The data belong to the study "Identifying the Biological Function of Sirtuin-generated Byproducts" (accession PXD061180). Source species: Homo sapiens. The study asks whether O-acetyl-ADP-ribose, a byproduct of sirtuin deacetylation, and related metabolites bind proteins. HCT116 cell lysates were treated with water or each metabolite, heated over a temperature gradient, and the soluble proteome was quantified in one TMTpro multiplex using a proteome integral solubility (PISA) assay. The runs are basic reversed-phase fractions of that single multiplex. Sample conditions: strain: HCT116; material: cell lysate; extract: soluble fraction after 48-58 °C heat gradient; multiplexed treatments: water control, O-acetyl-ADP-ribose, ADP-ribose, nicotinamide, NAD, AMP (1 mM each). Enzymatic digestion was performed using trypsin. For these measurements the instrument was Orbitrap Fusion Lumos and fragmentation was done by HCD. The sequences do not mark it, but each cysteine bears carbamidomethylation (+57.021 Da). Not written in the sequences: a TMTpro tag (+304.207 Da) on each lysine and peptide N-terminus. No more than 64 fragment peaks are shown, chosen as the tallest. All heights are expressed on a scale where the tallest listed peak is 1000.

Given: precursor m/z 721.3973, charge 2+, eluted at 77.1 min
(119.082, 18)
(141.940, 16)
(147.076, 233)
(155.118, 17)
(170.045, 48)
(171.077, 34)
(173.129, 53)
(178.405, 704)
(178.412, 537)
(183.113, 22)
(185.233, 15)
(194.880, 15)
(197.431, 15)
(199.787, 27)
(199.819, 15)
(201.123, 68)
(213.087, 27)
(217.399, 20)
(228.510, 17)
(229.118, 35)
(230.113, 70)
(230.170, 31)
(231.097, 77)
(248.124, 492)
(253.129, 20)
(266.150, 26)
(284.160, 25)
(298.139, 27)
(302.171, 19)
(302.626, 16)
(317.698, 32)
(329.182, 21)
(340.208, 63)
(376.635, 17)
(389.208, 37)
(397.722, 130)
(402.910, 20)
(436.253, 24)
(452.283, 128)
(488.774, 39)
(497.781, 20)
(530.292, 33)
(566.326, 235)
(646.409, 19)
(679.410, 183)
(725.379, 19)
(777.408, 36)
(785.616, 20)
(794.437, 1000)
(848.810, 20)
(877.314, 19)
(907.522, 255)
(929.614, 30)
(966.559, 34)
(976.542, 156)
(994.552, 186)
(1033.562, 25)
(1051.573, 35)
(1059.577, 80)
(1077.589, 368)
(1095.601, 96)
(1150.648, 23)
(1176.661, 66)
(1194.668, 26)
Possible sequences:
1. FNLDLSTVTQ (99%)
Modifications: only the fixed ones; Formula: C58[13C]7H105N13[15N]2O21; Bonds covered: 9 of 9; Protein: Telomeric repeat-binding factor 2-interacting protein 1 (TERF2IP, Q9NYB0); Protein's organism: Homo sapiens; Peptide ends: one end was not made by the enzyme
Interpreted peaks: 147.076 -> y1, 173.129 -> int(LS-CO), 183.113 -> int(LS-H2O), 201.123 -> int(LS), 229.118 -> int(LD), 230.113 -> y2-H2O, 231.097 -> y2-NH3, 248.124 -> y2, 284.160 -> int(LST-H2O), 302.171 -> int(LST), 329.182 -> y3-H2O, 452.283 -> b1, 566.326 -> b2, 679.410 -> b3, 777.408 -> b4-NH3, 794.437 -> b4, 907.522 -> b5, 966.559 -> a6, 976.542 -> b6-H2O, 994.552 -> b6, 1077.589 -> b7-H2O, 1095.601 -> b7, 1176.661 -> b8-H2O, 1194.668 -> b8